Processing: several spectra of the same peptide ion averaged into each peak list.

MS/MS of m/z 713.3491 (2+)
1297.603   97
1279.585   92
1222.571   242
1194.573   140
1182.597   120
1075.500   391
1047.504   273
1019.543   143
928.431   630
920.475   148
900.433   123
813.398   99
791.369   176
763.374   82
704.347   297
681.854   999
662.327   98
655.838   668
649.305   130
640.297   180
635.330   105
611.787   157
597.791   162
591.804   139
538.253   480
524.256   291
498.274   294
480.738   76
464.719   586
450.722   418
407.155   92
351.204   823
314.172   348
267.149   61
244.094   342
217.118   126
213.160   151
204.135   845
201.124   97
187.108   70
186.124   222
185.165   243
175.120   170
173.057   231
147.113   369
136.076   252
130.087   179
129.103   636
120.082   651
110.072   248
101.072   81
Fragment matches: y1 +K 147.113, y2 +G 204.135, y3 +F 351.204, y4 +F 498.274, y5 +H 635.330, y7 +RE 920.475, y8 +V 1019.543, y9^2 +Y 591.804, y11^2 +GA 655.838, b2 +DG 173.057, b3 +A 244.094, b4 +Y 407.155, b6 +VR 662.327, b7 +E 791.369, b8 +H 928.431, b8^2 464.719, b9 +F 1075.500, b9^2 538.253, b10 +F 1222.571, b10^2 611.787, b11 +G 1279.585, b11^2 640.297, y1-H2O 129.103, y1-NH3 130.087, y2-H2O 186.124, y2-NH3 187.108, a7 763.374, a8 900.433, a9 1047.504, a10 1194.573, precursor-H2O^2 704.347, immonium H 110.072, immonium F 120.082, immonium Y 136.076
Candidate sequences: {"DGAYVREHFFGK": "99%"}
Chemical formula: C66H92N18O18
Calculated monoisotopic mass: 1424.6837 Da
Intensity explained: 74%
Backbone bonds with an ion: 11 of 11
Stretches of unproven order: none

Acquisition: The analysed material came from Escherichia coli. Fragmentation method: HCD.